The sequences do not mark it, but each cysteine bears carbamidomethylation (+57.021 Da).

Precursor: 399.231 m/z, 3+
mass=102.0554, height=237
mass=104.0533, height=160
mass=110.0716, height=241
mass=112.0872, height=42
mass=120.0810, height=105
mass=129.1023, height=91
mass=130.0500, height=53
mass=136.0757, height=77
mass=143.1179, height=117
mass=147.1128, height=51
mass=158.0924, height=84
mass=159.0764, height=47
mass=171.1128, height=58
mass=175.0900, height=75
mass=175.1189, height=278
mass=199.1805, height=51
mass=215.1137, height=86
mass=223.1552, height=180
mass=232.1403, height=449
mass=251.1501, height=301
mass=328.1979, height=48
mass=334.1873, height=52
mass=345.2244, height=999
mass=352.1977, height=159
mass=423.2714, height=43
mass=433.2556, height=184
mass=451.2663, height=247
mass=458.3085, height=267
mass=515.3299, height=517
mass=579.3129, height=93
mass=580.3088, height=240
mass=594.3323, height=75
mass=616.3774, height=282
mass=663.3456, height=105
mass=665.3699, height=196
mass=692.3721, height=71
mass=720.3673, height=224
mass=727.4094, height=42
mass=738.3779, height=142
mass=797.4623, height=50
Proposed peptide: HITVETGLIGR - secure
Modified residues: none | Formula: C52H90N16O16 | Calculated mass: 1194.6721 Da | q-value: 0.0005 | Observed mass: 1194.671 Da
Peak annotations: 175.1189 = y1, 232.1403 = y2, 345.2244 = y3, 458.3085 = y4, 515.3299 = y5, 616.3774 = y6, 251.1501 = b2, 352.1977 = b3, 451.2663 = b4, 580.3088 = b5, 738.3779 = b7, 158.0924 = y1-NH3, 215.1137 = y2-NH3, 328.1979 = y3-NH3, 727.4094 = y7-H2O, 334.1873 = b3-H2O, 433.2556 = b4-H2O, 663.3456 = b6-H2O, 720.3673 = b7-H2O, 223.1552 = a2, 423.2714 = a4, 143.1179 = int(GL-CO), 159.0764 = int(TG), 171.1128 = int(GL), 102.0554 = imm. E, 110.0716 = imm. H, 112.0872 = imm. R-NH3

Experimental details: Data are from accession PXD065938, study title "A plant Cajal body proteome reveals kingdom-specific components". The sample was prepared from Nicotiana benthamiana. Recorded for this sample: material: leaf; extract: streptavidin-enriched biotinylated proteins; treatment: biotin labelling; method: Q Exactive HF, top7; pooled peak list. Peptides were produced with trypsin as the protease. Fragment peaks have been charge-reduced to 1+ wherever their charge could be determined.